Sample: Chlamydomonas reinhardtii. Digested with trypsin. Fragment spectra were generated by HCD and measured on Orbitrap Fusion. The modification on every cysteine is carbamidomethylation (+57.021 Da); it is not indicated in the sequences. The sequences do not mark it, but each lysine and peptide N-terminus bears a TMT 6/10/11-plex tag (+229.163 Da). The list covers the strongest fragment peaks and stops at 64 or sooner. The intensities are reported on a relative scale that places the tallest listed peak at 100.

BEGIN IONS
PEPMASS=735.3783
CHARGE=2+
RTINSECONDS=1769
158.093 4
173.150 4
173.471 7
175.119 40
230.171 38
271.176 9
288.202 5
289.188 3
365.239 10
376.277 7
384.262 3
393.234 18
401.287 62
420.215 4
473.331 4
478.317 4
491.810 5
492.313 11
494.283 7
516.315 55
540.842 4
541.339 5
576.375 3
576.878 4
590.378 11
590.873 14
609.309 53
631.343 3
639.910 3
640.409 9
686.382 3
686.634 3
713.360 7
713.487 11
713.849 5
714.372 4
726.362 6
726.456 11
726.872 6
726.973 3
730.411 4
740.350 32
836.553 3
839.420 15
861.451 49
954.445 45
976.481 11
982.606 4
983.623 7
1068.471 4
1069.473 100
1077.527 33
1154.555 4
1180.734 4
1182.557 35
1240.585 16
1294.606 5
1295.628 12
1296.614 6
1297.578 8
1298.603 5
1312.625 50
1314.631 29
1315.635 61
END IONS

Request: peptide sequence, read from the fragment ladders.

A precursor at m/z 735.3783 with charge 2+ means a neutral mass of 1468.742 Da.

y ions: C-terminus first, starting mass water plus a proton (19.018):
y1 175.119: +156.101 = R
y2 288.202: +113.083 = L/I
y3 401.287: +113.085 = L/I
y4 516.315: +115.028 = D
y5 631.343: +115.028 = D
y6 730.411: +99.068 = V
y7 861.451: +131.040 = M
y8 976.481: +115.030 = D
y9 1077.527: +101.046 = T
Difference between MH+ and the last y ion: 392.22 = Y with the terminal +229.16

Reading from the N-terminal end, the b series starts at a proton (1.007):
b1 393.234: +392.227 = Y with the terminal +229.16
b2 494.283: +101.049 = T
b3 609.309: +115.026 = D
b4 740.350: +131.041 = M
b5 839.420: +99.070 = V
b6 954.445: +115.025 = D
b7 1069.473: +115.028 = D
b8 1182.557: +113.084 = L/I
From the final b ion to the whole peptide (MH+ minus water): 269.18 = a gap that fits L/I + R (order open)

Peptide match YTDMVDDLIR; calc. mass 1468.743 Da. Caveat: nothing in these steps tells L from I.

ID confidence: very strong
Assigned peaks:
y1 175.119
y2 288.202
y3 401.287
y4 516.315
y5 631.343
y6 730.411
y7 861.451
y8 976.481
y9 1077.527
b1 393.234
b2 494.283
b3 609.309
b4 740.350
b5 839.420
b6 954.445
b7 1069.473
b8 1182.557
y1-NH3 158.093
y2-NH3 271.176
y3-NH3 384.262
a1 365.239
a8 1154.555
prec-NH3++ 726.872
tag ion 230.171